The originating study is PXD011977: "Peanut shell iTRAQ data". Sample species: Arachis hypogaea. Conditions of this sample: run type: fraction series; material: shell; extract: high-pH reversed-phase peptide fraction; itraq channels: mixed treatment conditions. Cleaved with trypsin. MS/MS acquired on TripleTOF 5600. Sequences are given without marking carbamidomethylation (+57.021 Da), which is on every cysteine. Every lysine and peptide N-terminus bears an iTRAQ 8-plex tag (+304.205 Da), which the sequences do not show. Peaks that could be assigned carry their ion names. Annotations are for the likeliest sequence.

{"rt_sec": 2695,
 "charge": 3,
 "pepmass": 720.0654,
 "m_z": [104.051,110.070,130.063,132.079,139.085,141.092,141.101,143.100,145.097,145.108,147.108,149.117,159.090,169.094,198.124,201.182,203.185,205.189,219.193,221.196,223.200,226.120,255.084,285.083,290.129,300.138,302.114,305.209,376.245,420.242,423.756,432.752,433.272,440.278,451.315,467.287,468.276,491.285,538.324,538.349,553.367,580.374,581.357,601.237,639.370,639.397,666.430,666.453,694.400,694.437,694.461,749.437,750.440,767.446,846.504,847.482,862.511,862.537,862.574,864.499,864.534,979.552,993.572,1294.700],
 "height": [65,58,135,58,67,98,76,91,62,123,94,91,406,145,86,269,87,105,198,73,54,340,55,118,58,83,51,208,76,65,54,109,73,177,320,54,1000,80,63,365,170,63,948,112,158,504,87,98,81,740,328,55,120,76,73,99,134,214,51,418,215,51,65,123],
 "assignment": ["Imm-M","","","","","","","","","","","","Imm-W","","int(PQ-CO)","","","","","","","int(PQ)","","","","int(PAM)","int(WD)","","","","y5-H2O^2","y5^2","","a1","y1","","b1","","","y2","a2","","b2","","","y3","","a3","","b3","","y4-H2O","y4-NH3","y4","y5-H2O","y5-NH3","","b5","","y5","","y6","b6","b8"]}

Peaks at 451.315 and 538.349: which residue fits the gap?
Observed difference: 87.034. Matching residue: serine (S). Residue mass: 87.032.

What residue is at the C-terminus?
Lysine, symbol K.

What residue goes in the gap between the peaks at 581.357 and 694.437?
For a gap of 113.080, the match is leucine or isoleucine (L/I), with residue mass 113.084.

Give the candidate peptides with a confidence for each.
YLLPAMWDPQTSK - 99%

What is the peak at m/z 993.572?
The identity of the m/z 993.572 peak is b6: the first 6 residues (YLLPAM), charge 1+.